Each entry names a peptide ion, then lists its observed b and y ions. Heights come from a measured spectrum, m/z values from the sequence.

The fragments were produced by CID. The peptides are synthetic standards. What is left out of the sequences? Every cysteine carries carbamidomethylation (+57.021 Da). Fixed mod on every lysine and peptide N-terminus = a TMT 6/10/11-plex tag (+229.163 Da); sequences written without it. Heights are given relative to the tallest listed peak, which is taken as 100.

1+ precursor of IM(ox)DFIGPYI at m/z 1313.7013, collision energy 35
```text
392.22, 1% y3+
490.29, 1% b2+
605.32, 31% b3+
752.39, 52% b4+
865.47, 100% b5+
922.49, 53% b6+
971.45, 2% y8+
1019.54, 3% b7+
1182.61, 49% b8+
```

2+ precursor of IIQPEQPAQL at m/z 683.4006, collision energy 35
```text
260.16, 3% y2+
343.25, 1% b1+
428.25, 47% y4+
456.34, 8% b2+
556.31, 5% y5+
584.40, 26% b3+
782.40, 18% y7+
810.49, 8% b5+
910.46, 7% y8+
938.55, 100% b6+
1023.55, 1% y9+
1106.64, 8% b8+
```

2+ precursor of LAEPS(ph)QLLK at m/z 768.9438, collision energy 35
```text
343.25, 28% b1+
365.75, 1% y4++
376.28, 21% y1+
414.29, 10% b2+
489.36, 17% y2+
497.78, 1% y6++
543.33, 100% b3+
562.30, 9% y7++
602.44, 8% y3+
640.39, 32% b4+
730.50, 19% y4+
897.50, 18% y5+
994.55, 24% y6+
1048.53, 4% b7+
1161.61, 8% b8+
1194.63, 4% y8+
```

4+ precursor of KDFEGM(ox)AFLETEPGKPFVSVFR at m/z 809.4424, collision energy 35
```text
351.73, 29% b2++
489.79, 7% b4++
627.33, 14% b7++
681.91, 100% y10++
700.87, 21% b8++
702.46, 7% b2+
746.43, 7% y11++
757.41, 14% b9++
796.08, 14% y19+++
796.95, 14% y12++
821.93, 14% b10++
851.48, 14% y7+
861.47, 14% y13++
936.98, 21% b12++
991.55, 14% y15++
1027.07, 29% y16++
1267.15, 7% y20++
```

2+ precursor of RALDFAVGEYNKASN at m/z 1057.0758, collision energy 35
```text
386.27, 4% b1+
457.31, 2% b2+
527.77, 1% y7++
570.39, 5% b3+
641.34, 1% y10++
648.39, 2% y4+
685.42, 100% b4+
762.43, 3% y5+
772.38, 1% y12++
828.93, 3% y13++
832.49, 6% b5+
903.52, 7% b6+
912.01, 7% b12++
925.49, 17% y6+
947.53, 20% b13++
991.05, 28% b14++
1002.59, 11% b7+
1111.56, 6% y8+
1188.66, 11% b9+
1210.63, 4% y9+
1281.66, 2% y10+
1351.72, 2% b10+
1428.73, 32% y11+
1465.76, 1% b11+
1543.76, 2% y12+
```

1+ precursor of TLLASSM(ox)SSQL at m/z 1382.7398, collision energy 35
```text
444.30, 18% b2+
557.39, 48% b3+
628.42, 65% b4+
668.29, 1% y6+
715.46, 49% b5+
755.32, 2% y7+
802.49, 40% b6+
826.36, 3% y8+
939.45, 4% y9+
949.52, 26% b7+
1036.55, 31% b8+
1052.53, 6% y10+
1123.59, 36% b9+
1251.65, 100% b10+
```

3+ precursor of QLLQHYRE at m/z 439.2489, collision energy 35
```text
302.65, 46% y4++
304.16, 10% y2+
358.23, 53% b1+
366.67, 3% y5++
423.22, 4% y6++
425.26, 22% b5++
467.22, 58% y3+
471.31, 100% b2+
479.76, 2% y7++
506.79, 3% b6++
584.40, 62% b3+
604.28, 94% y4+
712.46, 37% b4+
732.34, 37% y5+
845.43, 1% y6+
```

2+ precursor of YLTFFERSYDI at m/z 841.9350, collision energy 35
```text
393.23, 5% b1+
506.32, 4% b2+
593.83, 5% b7++
607.37, 4% b3+
637.34, 3% b8++
653.33, 7% y5+
718.87, 4% b9++
754.43, 5% b4+
776.39, 100% b10++
782.37, 1% y6+
901.50, 4% b5+
929.44, 2% y7+
1030.54, 7% b6+
1076.50, 3% y8+
1177.55, 6% y9+
1290.64, 5% y10+
```